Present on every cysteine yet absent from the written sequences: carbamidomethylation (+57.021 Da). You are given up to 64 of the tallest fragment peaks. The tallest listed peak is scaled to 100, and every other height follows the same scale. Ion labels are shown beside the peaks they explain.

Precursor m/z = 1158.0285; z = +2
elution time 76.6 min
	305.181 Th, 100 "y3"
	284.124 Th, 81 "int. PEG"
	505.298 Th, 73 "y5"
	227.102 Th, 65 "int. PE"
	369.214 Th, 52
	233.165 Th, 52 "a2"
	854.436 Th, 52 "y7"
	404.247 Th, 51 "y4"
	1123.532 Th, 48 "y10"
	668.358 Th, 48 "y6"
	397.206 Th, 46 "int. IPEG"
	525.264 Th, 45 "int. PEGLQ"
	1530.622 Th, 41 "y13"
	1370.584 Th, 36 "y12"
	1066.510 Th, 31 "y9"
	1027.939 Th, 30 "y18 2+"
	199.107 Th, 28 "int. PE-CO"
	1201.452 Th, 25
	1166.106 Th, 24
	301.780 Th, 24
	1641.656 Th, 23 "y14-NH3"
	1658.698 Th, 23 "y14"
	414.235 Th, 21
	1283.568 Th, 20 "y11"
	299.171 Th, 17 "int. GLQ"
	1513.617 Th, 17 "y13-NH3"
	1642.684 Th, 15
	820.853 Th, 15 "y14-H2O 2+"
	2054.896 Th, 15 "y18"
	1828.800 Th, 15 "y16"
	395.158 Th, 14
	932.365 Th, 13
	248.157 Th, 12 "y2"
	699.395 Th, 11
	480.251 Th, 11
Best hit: FIPEGLQCSCGPDWYTVGTK
Est. probability: 99%
Mods: only the fixed ones | Chemical formula: C103H151N25O32S2 | Protein match: Short-wave-sensitive opsin 1 (Opn1sw, P51491) | Residues: 173-192 | Observed mass: 2314.042 Da

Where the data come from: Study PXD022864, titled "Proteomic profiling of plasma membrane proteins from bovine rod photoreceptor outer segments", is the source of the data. Organisms in this study: Bos taurus and Mus musculus. Recorded for this sample: material: retina serial section; section number: 3. Proteolysis: trypsin. The peptide ions were fragmented by HCD; the mass spectrometer was Q Exactive HF.